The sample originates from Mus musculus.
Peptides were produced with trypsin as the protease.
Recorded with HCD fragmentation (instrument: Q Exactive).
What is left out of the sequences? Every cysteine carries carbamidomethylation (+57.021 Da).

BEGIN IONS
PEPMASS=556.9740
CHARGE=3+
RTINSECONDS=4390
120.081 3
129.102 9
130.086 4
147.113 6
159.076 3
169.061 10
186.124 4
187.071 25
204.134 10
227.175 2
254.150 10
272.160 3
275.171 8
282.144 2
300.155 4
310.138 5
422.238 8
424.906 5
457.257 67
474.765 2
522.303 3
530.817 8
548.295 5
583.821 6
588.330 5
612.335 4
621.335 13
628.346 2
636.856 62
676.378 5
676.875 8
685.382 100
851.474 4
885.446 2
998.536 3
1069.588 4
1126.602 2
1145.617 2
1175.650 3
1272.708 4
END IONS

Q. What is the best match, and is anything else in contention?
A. EGIPPDQQRLIFAGK
Confidence in the match: firm, 99%

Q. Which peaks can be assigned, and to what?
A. 120.081 (Imm-F) | 129.102 (y1-18) | 130.086 (y1-17) | 147.113 (y1) | 159.076 (a2) | 169.061 (b2-18) | 186.124 (y2-18) | 187.071 (b2) | 204.134 (y2) | 227.175 (int LI) | 272.160 (a3) | 275.171 (y3) | 282.144 (b3-18) | 300.155 (b3) | 310.138 (int PPD) | 422.238 (y4) | 457.257 (y12^3) | 522.303 (y9-17^2) | 530.817 (y9^2) | 588.330 (y10^2) | 628.346 (y11-17^2) | 636.856 (y11^2) | 676.378 (y12-18^2) | 676.875 (y12-17^2) | 685.382 (y12^2) | 1175.650 (y10) | 1272.708 (y11)